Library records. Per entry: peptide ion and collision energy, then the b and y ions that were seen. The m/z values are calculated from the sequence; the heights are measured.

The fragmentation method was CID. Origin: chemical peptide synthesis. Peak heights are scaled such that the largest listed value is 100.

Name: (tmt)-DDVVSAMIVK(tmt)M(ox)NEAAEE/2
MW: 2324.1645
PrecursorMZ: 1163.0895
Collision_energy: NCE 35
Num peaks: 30
345.197 9 b(1)
460.224 34 b(2)
559.292 19 b(3)
658.361 12 b(4)
745.393 9 b(5)
755.378 6 y(11)²⁺
758.944 16 b(10)²⁺
809.298 6 y(7)
816.430 22 b(6)
832.462 6 b(11)²⁺
834.413 3 y(13)²⁺
883.947 9 y(14)²⁺
889.483 16 b(12)²⁺
947.471 38 b(7)
954.005 22 b(13)²⁺
989.523 25 b(14)²⁺
990.995 6 y(16)²⁺
1025.042 38 b(15)²⁺
1060.555 38 b(8)
1089.563 100 b(16)²⁺
1265.625 12 y(9)
1378.708 9 y(10)
1509.749 9 y(11)
1516.881 9 b(10)
1580.786 6 y(12)
1667.818 9 y(13)
1766.887 3 y(14)
1777.959 3 b(12)
1865.955 6 y(15)
1980.982 3 y(16)

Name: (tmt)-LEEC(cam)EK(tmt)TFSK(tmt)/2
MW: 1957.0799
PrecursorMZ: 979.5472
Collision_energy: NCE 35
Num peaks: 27
343.254 18 b(1)
376.276 37 y(1)
463.308 41 y(2)
472.297 56 b(2)
534.845 31 y(5)²⁺
599.366 6 y(6)²⁺
601.339 44 b(3)
610.376 49 y(3)
624.339 11 b(6)²⁺
674.863 11 b(7)²⁺
679.381 74 y(7)²⁺
711.424 64 y(4)
743.902 97 y(8)²⁺
748.397 24 b(8)²⁺
761.370 25 b(4)
791.913 23 b(9)²⁺
808.424 53 y(9)²⁺
890.413 77 b(5)
1068.682 100 y(5)
1197.724 27 y(6)
1247.671 55 b(6)
1348.718 33 b(7)
1357.755 73 y(7)
1486.798 54 y(8)
1495.787 42 b(8)
1582.819 34 b(9)
1615.840 57 y(9)

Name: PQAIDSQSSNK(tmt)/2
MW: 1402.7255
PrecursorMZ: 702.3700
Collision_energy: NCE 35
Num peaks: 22
226.119 19 b(2)
297.156 36 b(3)
376.276 15 y(1)
410.240 19 b(4)
490.319 19 y(2)
497.754 4 y(7)²⁺
525.267 59 b(5)
554.296 3 y(8)²⁺
577.351 36 y(3)
589.814 5 y(9)²⁺
612.299 6 b(6)
653.844 18 y(10)²⁺
664.383 80 y(4)
740.357 13 b(7)
792.441 26 y(5)
827.389 7 b(8)
879.473 100 y(6)
914.421 3 b(9)
994.500 86 y(7)
1028.464 4 b(10)
1107.584 31 y(8)
1178.621 51 y(9)

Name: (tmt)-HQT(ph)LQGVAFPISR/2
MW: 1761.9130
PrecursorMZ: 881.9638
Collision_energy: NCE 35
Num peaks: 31
262.151 4 y(2)
367.229 20 b(1)
375.235 5 y(3)
395.235 1 y(7)²⁺
472.288 53 y(4)
487.737 3 b(6)²⁺
487.775 2 y(9)²⁺
495.288 17 b(2)
537.271 1 b(7)²⁺
544.317 8 y(10)²⁺
572.789 5 b(8)²⁺
619.356 38 y(5)
634.824 5 y(11)²⁺
646.323 5 b(9)²⁺
676.302 5 b(3)
690.393 47 y(6)
698.853 6 y(12)²⁺
751.392 13 b(11)²⁺
789.462 73 y(7)
794.908 4 b(12)²⁺
846.483 60 y(8)
917.444 39 b(5)
974.542 41 y(9)
1073.534 24 b(7)
1087.626 100 y(10)
1144.571 19 b(8)
1268.640 5 y(11)
1291.640 24 b(9)
1388.693 6 b(10)
1501.777 3 b(11)
1588.809 3 b(12)

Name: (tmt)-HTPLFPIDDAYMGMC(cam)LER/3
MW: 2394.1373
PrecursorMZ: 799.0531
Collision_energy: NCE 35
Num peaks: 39
304.162 4 y(2)
339.710 4 b(4)²⁺
367.229 1 b(1)
413.245 7 b(5)²⁺
417.246 4 y(3)
448.693 2 y(7)²⁺
461.771 6 b(6)²⁺
468.277 5 b(2)
518.313 6 b(7)²⁺
530.225 3 y(8)²⁺
575.827 8 b(8)²⁺
577.276 22 y(4)
633.340 32 b(9)²⁺
668.859 100 b(10)²⁺
678.414 11 b(4)
708.317 17 y(5)
737.312 12 y(12)²⁺
750.390 74 b(11)²⁺
765.338 60 y(6)
785.839 36 y(13)²⁺
815.910 18 b(12)²⁺
825.482 46 b(5)
844.421 33 b(13)²⁺
859.373 9 y(14)²⁺
896.379 43 y(7)
909.941 18 b(14)²⁺
964.441 2 y(16)²⁺
989.957 18 b(15)²⁺
1035.619 3 b(7)
1046.499 13 b(16)²⁺
1059.442 24 y(8)
1111.020 19 b(17)²⁺
1130.479 4 y(9)
1150.646 1 b(8)
1245.506 3 y(10)
1265.673 1 b(9)
1336.710 1 b(10)
1360.533 5 y(11)
1570.670 4 y(13)

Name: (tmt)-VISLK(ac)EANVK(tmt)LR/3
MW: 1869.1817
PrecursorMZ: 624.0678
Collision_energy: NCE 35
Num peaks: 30
288.203 2 y(2)
329.239 14 b(1)
372.768 3 y(4)²⁺
406.776 4 b(5)²⁺
429.790 3 y(5)²⁺
442.323 11 b(2)
465.308 39 y(6)²⁺
471.297 5 b(6)²⁺
506.816 2 b(7)²⁺
529.355 11 b(3)
613.371 3 b(9)²⁺
614.882 6 y(8)²⁺
642.439 11 b(4)
645.461 5 y(3)
671.424 7 y(9)²⁺
714.940 28 y(10)²⁺
744.529 3 y(4)
771.482 65 y(11)²⁺
792.000 23 b(10)²⁺
812.544 13 b(5)
848.542 30 b(11)²⁺
858.572 100 y(5)
929.609 6 y(6)
941.587 17 b(6)
1012.624 3 b(7)
1058.652 5 y(7)
1126.667 2 b(8)
1225.735 1 b(9)
1228.757 2 y(8)
1428.874 1 y(10)

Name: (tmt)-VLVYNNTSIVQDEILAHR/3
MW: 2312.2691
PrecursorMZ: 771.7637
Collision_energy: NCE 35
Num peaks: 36
248.653 8 y(4)²⁺
312.178 21 y(2)
329.239 11 b(1)
369.716 5 y(6)²⁺
383.215 39 y(3)
427.230 5 y(7)²⁺
442.323 39 b(2)
491.259 16 y(8)²⁺
496.299 53 y(4)
541.391 100 b(3)
597.336 21 y(10)²⁺
609.383 42 y(5)
640.852 68 y(11)²⁺
691.375 26 y(12)²⁺
704.454 74 b(4)
738.426 71 y(6)
748.397 55 y(13)²⁺
805.418 26 y(14)²⁺
818.497 45 b(5)
853.453 87 y(7)
886.950 5 y(15)²⁺
932.540 34 b(6)
936.484 16 y(16)²⁺
981.511 95 y(8)
993.026 18 y(17)²⁺
1033.588 50 b(7)
1070.086 29 b(17)²⁺
1080.580 100 y(9)
1120.620 42 b(8)
1193.664 24 y(10)
1233.704 45 b(9)
1280.696 16 y(11)
1332.772 34 b(10)
1381.743 5 y(12)
1460.831 3 b(11)
1575.858 8 b(12)

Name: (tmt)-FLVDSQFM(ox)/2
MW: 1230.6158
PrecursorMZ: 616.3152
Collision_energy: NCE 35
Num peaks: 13
313.122 69 y(2)
377.239 3 b(1)
441.180 5 y(3)
490.323 8 b(2)
528.212 13 y(4)
589.391 35 b(3)
643.239 14 y(5)
704.418 19 b(4)
742.308 5 y(6)
791.450 13 b(5)
855.392 3 y(7)
919.509 100 b(6)
1066.577 78 b(7)

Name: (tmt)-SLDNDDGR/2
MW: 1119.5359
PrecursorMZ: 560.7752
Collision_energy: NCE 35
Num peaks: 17
175.119 7 y(1)
232.140 69 y(2)
288.622 2 y(5)²⁺
317.202 5 b(1)
346.136 1 y(6)²⁺
347.167 37 y(3)
402.678 4 y(7)²⁺
430.286 10 b(2)
462.194 6 y(4)
545.313 63 b(3)
576.237 35 y(5)
659.356 5 b(4)
691.264 4 y(6)
774.383 55 b(5)
804.348 5 y(7)
889.410 100 b(6)
946.432 10 b(7)

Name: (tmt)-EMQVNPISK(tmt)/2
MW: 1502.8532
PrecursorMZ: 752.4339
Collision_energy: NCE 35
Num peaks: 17
359.213 23 b(1)
376.276 17 y(1)
463.308 38 y(2)
490.253 22 b(2)
507.811 5 y(7)²⁺
576.392 6 y(3)
618.312 63 b(3)
673.445 100 y(4)
717.380 44 b(4)
787.488 57 y(5)
831.423 79 b(5)
886.556 29 y(6)
928.476 8 b(6)
1014.615 14 y(7)
1041.560 19 b(7)
1128.592 9 b(8)
1145.655 21 y(8)

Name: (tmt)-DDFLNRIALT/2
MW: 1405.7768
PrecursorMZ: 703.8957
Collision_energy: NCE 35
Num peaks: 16
345.197 18 b(1)
460.224 59 b(2)
495.764 24 b(6)²⁺
552.306 13 b(7)²⁺
573.372 13 y(5)
587.825 64 b(8)²⁺
607.292 13 b(3)
644.367 100 b(9)²⁺
687.415 6 y(6)
720.377 17 b(4)
800.499 7 y(7)
834.419 8 b(5)
947.567 67 y(8)
1062.594 24 y(9)
1103.605 2 b(7)
1174.642 4 b(8)

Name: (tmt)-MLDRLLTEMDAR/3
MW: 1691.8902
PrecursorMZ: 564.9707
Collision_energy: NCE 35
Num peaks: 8
246.156 18 y(2)
373.215 1 b(4)²⁺
536.823 1 b(7)²⁺
552.795 2 y(9)²⁺
589.322 3 b(3)
601.344 2 b(8)²⁺
724.378 100 b(10)²⁺
759.896 1 b(11)²⁺

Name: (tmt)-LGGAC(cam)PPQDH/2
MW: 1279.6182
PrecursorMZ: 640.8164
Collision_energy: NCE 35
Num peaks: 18
271.104 11 y(2)
343.254 7 b(1)
400.276 3 b(2)
441.182 2 y(8)²⁺
457.297 7 b(3)
469.693 1 y(9)²⁺
496.215 11 y(4)
528.334 18 b(4)
593.268 82 y(5)
688.365 100 b(5)
753.298 4 y(6)
785.418 5 b(6)
824.336 3 y(7)
881.357 2 y(8)
882.471 5 b(7)
938.378 7 y(9)
1010.529 22 b(8)
1125.556 46 b(9)

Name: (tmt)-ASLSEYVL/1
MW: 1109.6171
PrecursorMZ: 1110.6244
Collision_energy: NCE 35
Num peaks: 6
388.239 3 b(2)
501.323 7 b(3)
588.355 8 b(4)
717.398 34 b(5)
880.461 70 b(6)
979.530 100 b(7)